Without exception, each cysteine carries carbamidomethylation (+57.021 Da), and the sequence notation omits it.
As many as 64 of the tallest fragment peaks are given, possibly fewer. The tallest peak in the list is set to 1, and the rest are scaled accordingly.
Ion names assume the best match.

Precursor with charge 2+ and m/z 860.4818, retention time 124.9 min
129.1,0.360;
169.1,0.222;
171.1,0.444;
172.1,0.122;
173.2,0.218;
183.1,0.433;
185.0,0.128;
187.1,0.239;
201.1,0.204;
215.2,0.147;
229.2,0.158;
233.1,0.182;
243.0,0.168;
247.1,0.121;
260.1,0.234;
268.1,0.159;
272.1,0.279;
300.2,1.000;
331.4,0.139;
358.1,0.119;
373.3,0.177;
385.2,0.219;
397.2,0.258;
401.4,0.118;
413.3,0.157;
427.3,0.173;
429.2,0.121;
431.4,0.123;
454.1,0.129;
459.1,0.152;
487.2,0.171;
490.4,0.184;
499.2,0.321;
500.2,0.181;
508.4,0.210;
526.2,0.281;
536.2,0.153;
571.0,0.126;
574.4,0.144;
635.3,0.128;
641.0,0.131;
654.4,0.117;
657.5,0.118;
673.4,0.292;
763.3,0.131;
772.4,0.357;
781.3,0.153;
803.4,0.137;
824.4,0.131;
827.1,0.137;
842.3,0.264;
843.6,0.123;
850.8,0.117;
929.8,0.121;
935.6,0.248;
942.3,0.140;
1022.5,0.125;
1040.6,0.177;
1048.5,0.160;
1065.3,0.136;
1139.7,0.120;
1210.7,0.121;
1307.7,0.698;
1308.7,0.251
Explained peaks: 171.1 = b2 | 260.1 = y2 | 272.1 = a3 | 300.2 = b3 | 373.3 = y3 | 385.2 = a4 | 413.3 = b4 | 536.2 = y4 | 654.4 = y11^2 | 1040.6 = y8 | 1139.7 = y9 | 1210.7 = y10 | 1307.7 = y11 | 1308.7 = y11 iso1
Shortlist: {"IGEIPAVEEFVYLKI": "high"}
PTMs: none | Calculated monoisotopic mass: 1718.9495 Da | Error: -0.2 ppm | Explained intensity: 32% | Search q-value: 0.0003 | Protein's organism: Solanum lycopersicum | Order not shown by the fragments: I1-G2, E8-V11, K14-I15

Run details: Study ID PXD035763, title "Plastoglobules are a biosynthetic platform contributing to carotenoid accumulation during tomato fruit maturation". Organism(s): Solanum lycopersicum. Sample details: strain: Micro-Tom; material: fruit plastoglobules. Proteolytic enzyme: trypsin. Instrument = Orbitrap Exploris 480. Fragment masses are of low resolution, good to about 0.5 m/z.